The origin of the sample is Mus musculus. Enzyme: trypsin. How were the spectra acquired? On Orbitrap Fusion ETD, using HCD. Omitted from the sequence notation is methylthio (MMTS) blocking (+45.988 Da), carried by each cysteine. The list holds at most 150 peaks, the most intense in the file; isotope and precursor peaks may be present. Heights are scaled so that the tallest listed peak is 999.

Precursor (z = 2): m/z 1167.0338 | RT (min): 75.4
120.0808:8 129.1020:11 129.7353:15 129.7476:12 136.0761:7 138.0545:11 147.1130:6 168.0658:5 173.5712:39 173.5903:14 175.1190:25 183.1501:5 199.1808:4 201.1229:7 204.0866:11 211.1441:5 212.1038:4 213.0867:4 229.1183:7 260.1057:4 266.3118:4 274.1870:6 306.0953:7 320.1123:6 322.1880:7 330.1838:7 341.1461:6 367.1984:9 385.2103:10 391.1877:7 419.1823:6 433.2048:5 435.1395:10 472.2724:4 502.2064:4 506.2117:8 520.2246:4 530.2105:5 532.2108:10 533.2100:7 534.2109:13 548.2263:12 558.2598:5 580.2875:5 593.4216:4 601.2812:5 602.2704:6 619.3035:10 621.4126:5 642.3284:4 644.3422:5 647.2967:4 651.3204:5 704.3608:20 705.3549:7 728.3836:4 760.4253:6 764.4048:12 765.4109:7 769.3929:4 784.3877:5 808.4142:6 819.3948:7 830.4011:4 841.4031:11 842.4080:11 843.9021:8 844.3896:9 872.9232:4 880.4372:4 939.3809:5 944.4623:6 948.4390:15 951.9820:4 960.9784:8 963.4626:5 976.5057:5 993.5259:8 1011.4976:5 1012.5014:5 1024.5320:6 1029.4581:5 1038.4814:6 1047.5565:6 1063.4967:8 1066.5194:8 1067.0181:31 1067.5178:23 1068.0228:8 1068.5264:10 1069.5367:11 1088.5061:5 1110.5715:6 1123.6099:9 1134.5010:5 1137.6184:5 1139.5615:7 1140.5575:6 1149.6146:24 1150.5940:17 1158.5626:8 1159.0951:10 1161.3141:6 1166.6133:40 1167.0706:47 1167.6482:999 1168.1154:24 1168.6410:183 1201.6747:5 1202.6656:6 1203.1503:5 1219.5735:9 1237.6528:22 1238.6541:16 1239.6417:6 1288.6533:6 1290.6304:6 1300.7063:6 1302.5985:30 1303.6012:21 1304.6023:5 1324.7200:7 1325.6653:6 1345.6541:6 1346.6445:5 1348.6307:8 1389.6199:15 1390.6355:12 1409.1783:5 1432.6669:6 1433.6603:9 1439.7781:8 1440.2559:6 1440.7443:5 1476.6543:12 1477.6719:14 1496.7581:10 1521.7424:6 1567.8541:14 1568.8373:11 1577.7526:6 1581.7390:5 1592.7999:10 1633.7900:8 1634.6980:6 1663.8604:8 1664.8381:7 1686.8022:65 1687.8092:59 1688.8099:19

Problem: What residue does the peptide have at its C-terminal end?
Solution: It is arginine (R).

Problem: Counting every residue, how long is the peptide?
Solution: Residues: 22.

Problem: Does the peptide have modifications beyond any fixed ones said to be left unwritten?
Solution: No modifications to list.

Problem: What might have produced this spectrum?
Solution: LCGVEVPLSSPAADEDAETEVR
Estimated confidence: 0.99

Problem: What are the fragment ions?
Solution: 175.1190 -> y1+, 274.1870 -> y2+, 306.0953 -> internal CGV, 320.1123 -> b3+, 385.2103 -> internal GVEV, 391.1877 -> a4+, 419.1823 -> b4+, 435.1395 -> internal CGVE, 530.2105 -> b5-H2O+, 548.2263 -> b5+, 619.3035 -> a6+, 647.2967 -> b6+, 704.3608 -> y6+, 819.3948 -> y7+, 843.9021 -> y16++, 944.4623 -> b9+, 948.4390 -> y8+, 1134.5010 -> y10+, 1302.5985 -> y12+, 1303.6012 -> y12+ isotope, 1304.6023 -> y12+ 2nd isotope, 1389.6199 -> y13+, 1476.6543 -> y14+, 1686.8022 -> y16+, 1687.8092 -> y16+ isotope, 1688.8099 -> y16+ 2nd isotope

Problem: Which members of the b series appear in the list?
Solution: b3, b4, b5, b6 and b9.

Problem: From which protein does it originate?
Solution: Sphingosine-1-phosphate phosphatase 1 (Sgpp1, Q9JI99), residues 26 to 47.

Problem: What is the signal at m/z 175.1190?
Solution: The peak at m/z 175.1190 belongs to y1+, i.e. the last residue (R), charge 1+.